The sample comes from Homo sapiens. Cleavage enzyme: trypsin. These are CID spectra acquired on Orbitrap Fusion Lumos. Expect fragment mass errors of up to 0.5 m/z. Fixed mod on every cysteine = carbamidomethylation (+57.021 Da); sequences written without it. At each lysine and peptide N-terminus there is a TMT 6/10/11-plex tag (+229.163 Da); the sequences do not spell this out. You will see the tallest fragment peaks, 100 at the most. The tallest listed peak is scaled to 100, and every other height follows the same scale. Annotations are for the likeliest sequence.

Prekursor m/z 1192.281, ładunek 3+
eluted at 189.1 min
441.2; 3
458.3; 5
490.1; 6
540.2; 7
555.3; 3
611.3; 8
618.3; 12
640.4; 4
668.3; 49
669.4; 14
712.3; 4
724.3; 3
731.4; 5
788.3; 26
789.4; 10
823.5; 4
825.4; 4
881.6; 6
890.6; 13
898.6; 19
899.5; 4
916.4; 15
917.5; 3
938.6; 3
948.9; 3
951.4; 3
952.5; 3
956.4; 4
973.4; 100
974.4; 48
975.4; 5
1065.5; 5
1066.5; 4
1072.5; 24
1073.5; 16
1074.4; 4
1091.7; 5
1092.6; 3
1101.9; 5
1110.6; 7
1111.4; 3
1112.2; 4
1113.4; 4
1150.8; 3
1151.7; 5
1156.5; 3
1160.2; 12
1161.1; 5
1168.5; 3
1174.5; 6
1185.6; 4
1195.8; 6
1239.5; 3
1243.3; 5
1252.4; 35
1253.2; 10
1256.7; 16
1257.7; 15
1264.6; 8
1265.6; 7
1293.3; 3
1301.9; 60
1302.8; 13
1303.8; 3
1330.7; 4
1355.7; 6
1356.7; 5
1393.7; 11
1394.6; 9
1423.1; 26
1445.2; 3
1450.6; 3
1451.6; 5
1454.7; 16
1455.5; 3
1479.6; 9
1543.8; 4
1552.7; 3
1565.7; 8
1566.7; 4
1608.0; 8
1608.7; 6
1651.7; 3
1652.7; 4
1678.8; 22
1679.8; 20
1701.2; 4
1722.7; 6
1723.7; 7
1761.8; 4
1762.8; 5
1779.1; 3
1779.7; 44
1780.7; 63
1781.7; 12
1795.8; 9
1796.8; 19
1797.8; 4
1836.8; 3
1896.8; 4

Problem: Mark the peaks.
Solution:
  458.3 b2
  490.1 y4
  555.3 b3
  618.3 y5
  668.3 b4
  669.4 b4 M+1
  731.4 y6
  788.3 y7
  789.4 y7 M+1
  890.6 b14^2
  898.6 y17^2
  916.4 y8
  917.5 y8 M+1
  948.9 y18^2
  951.4 b6
  956.4 y9-NH3
  973.4 y9
  974.4 y9 M+1
  1065.5 b7
  1066.5 b7 M+1
  1072.5 y10
  1073.5 y10 M+1
  1091.7 y21^2
  1110.6 b18^2
  1160.2 b19^2
  1185.6 y11
  1252.4 b21^2
  1256.7 y12
  1257.7 y12 M+1
  1264.6 b9
  1265.6 b9 M+1
  1301.9 b22^2
  1355.7 y13
  1356.7 y13 M+1
  1393.7 b10
  1394.6 b10 M+1
  1423.1 b25^2
  1450.6 b11
  1454.7 y14 or y27^2
  1479.6 b26^2
  1565.7 b12
  1608.0 b28^2
  1678.8 b13
  1679.8 b13 M+1
  1779.7 b14
  1795.8 y17
  1896.8 y18

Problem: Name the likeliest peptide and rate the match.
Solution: VEPIPWNQAEGDLTPDEVVALVGQGLQEGER
Estimated probability: 99%